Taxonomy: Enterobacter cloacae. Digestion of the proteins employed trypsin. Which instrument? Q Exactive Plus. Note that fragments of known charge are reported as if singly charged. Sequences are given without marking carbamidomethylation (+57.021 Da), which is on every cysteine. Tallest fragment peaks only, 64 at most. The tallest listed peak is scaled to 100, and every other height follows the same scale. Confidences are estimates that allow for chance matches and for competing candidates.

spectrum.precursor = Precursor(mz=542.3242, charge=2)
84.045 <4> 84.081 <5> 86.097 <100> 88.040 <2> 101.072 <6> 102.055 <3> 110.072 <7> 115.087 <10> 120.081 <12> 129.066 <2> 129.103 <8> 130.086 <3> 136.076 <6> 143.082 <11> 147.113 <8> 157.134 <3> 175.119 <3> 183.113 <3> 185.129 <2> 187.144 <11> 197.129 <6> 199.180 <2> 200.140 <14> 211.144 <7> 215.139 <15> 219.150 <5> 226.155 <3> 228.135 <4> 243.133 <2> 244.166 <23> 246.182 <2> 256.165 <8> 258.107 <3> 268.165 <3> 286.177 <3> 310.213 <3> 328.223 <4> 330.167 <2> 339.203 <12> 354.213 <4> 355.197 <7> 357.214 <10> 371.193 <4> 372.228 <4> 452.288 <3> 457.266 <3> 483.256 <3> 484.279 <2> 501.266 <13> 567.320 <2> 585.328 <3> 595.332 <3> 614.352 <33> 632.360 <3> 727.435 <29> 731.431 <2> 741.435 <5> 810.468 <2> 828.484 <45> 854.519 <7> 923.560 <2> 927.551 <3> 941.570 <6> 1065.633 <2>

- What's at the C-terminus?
  K, that is, lysine.

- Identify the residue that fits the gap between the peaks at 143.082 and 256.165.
  The spacing of 113.083 matches leucine or isoleucine (L/I), whose residue mass is 113.084.

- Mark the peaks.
  147.113 → y1
244.166 → y2
372.228 → y3
501.266 → y4
614.352 → y5
727.435 → y6
828.484 → y7
941.570 → y8
143.082 → b2
256.165 → b3
357.214 → b4
129.103 → y1-H2O
130.086 → y1-NH3
226.155 → y2-H2O
354.213 → y3-H2O
355.197 → y3-NH3
483.256 → y4-H2O
810.468 → y7-H2O
923.560 → y8-H2O
339.203 → b4-H2O
452.288 → b5-H2O
115.087 → a2
157.134 → internal AI-CO
185.129 → internal AI
187.144 → internal IT-CO
197.129 → internal IT-H2O
215.139 → internal IT
243.133 → internal IE
258.107 → internal EQ
268.165 → internal AIT-H2O
286.177 → internal AIT
310.213 → internal ITL-H2O
328.223 → internal ITL
371.193 → internal IEQ
457.266 → internal TLIE
484.279 → internal LIEQ
84.045 → imm E-H2O
84.081 → imm K-NH3
86.097 → imm L/I
101.072 → imm Q
102.055 → imm E

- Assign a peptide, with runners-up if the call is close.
  1) AAITLIEQPK: 0.99

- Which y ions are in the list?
  y1, y2, y3, y4, y5, y6, y7 and y8.

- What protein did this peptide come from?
  DNA topoisomerase 4 subunit A (parC, A0A330G620), residues 191 to 200; number of other genes with the same peptide: 1.